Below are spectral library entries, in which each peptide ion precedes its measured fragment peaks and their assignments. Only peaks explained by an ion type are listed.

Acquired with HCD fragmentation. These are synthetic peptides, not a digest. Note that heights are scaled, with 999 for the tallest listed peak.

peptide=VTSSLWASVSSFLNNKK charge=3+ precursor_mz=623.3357
120.081 (728) F immonium
129.102 (999) y1-18
130.086 (318) y1-17
147.113 (438) y1
159.092 (800) W immonium
173.129 (616) a2
183.112 (201) b2-18
201.123 (468) b2
270.145 (259) b3-18
503.294 (260) y4
616.374 (164) y5
850.474 (200) y7
937.513 (414) y8
1036.587 (174) y9
1123.603 (301) y10
1194.638 (276) y11
1380.739 (149) y12
How sure: 0.99

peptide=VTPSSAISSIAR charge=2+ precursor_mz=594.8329
157.097 (242) int PS-28
157.134 (104) int AI-28
167.082 (82) int PS-18
171.113 (23) int TP-28
173.128 (384) a2
175.119 (135) y1
181.097 (22) int TP-18
185.092 (246) int PS
185.129 (45) int AI
199.107 (31) int TP
201.123 (230) b2
229.129 (32) y2-17
246.155 (55) y2
343.161 (210) int PSSA
359.239 (26) y3
393.727 (63) y8-18^2
446.273 (131) y4
456.244 (63) int PSSAI
485.766 (42) y10-18^2
494.775 (371) y10^2
525.269 (22) b6-18
533.305 (686) y5
545.299 (27) y11^2
646.388 (477) y6
717.424 (355) y7
786.449 (56) y8-18
804.458 (815) y8
873.481 (90) y9-18
874.471 (27) y9-17
891.489 (999) y9
970.529 (59) y10-18
988.542 (870) y10
How sure: 0.99

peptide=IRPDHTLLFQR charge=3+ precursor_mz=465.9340
110.071 (154) H immonium
120.081 (57) F immonium
175.119 (77) y1
187.145 (100) int TL-28
215.138 (80) int TL
310.170 (192) b5^2
351.688 (263) b6-18^2
360.693 (323) b6^2
408.231 (160) b7-18^2
417.241 (67) b7^2
450.246 (179) y3
459.931 (910) prec-18^3
460.263 (999) prec-17^3
482.270 (68) b4
563.328 (391) y4
619.330 (156) b5
676.411 (253) y5
777.450 (62) y6
How sure: 0.99

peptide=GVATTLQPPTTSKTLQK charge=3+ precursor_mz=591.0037
129.102 (503) a2
145.097 (29) int AT-28
147.113 (24) y1
157.097 (287) b2
173.092 (48) int AT
185.092 (20) int TT-18
187.144 (36) int TL-28
203.102 (28) int TT
215.139 (40) int TL
228.134 (121) b3
242.149 (72) int LQ
256.129 (92) int ATT-18
258.145 (19) y2-17
274.139 (32) int ATT
329.182 (52) b4
343.196 (62) int TLQ
387.224 (47) int ATTL
412.218 (49) b5-18
444.247 (45) int TTLQ
502.293 (60) y9^2
515.280 (59) int PTTSK
525.303 (33) b6-18
541.814 (56) y10-18^2
542.312 (61) y10-18^2 iso1
550.819 (999) y10^2
584.999 (99) prec-18^3
605.843 (138) y11-18^2
606.338 (329) y11-17^2
612.336 (21) int PPTTSK
614.847 (75) y11^2
653.358 (45) b7-18
671.389 (84) y12^2
704.429 (27) y6
713.400 (32) y13-17^2
721.913 (170) y13^2
772.439 (157) y14^2
798.954 (60) y15-18^2
805.477 (29) y7
807.957 (239) y15^2
906.526 (24) y8
1003.579 (93) y9
1082.621 (22) y10-18
1100.631 (544) y10
1211.664 (22) y11-17
1228.682 (27) y11
How sure: 0.99